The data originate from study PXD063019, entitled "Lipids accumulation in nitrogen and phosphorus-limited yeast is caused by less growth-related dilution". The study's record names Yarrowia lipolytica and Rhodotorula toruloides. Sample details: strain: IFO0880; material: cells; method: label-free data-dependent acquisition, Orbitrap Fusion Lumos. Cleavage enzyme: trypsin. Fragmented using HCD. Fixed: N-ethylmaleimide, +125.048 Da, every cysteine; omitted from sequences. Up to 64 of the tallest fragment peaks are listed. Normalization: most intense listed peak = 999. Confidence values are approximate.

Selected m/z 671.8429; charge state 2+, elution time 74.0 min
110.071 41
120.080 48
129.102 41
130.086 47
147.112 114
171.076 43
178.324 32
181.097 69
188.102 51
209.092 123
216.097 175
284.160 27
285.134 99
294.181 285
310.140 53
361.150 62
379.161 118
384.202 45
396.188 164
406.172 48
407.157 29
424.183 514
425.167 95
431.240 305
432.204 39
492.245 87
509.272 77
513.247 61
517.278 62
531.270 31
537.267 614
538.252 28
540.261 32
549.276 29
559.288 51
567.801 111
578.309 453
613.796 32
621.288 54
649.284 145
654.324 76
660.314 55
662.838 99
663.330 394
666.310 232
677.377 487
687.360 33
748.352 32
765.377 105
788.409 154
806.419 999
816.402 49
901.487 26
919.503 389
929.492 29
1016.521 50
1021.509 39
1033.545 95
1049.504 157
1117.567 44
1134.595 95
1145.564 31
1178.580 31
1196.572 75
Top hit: (-17.03)-QPTNLEVFHFK [99%]
Modified residues: cyclisation to pyroglutamate on the N-terminus | Molecular formula: C64H91N15O17 | Theoretical neutral mass: 1341.6717 Da | Precursor mass error: -0.4 ppm | Backbone bonds with an ion: 9 of 10 | Observed mass: 1341.671 Da
Labelled peaks:
| m/z | ion |
|---|---|
| 806.42 | y6 |
| 537.27 | b5 |
| 424.18 | b4 |
| 677.38 | y5 |
| 578.31 | y4 |
| 663.33 | precursor-17(2+) |
| 919.50 | y7 |
| 431.24 | y3 |
| 294.18 | y2 |
| 666.31 | b6 |
| 216.10 | TN internal |
| 396.19 | a4 |
| 1049.50 | b9 |
| 788.41 | y6-18 |
| 649.28 | b6-17 |
| 209.09 | b2 |
| 147.11 | y1 |
| 567.80 | y9(2+) |
| 765.38 | b7 |
| 662.84 | precursor-18(2+) |
| 285.13 | FH internal |
| 1033.55 | y8 |
| 1134.60 | y9 |
| 509.27 | a5 |
| 1196.57 | b10 |
| 181.10 | a2 |
| 517.28 | y8(2+) |
| 513.25 | EVFH internal |
| 310.14 | b3 |
| 188.10 | TN-28 internal |
| 559.29 | y9-17(2+) |
| 1016.52 | y8-17 |
| 120.08 | immonium F |
| 406.17 | b4-18 |
| 130.09 | y1-17 |
| 384.20 | VFH internal |
| 1117.57 | y9-17 |
| 110.07 | immonium H |
| 129.10 | y1-18 |
| 1021.51 | a9 |
| 432.20 | FHF internal |
| 748.35 | b7-17 |
| 531.27 | VFHF internal |
| 407.16 | b4-17 |
| 901.49 | y7-18 |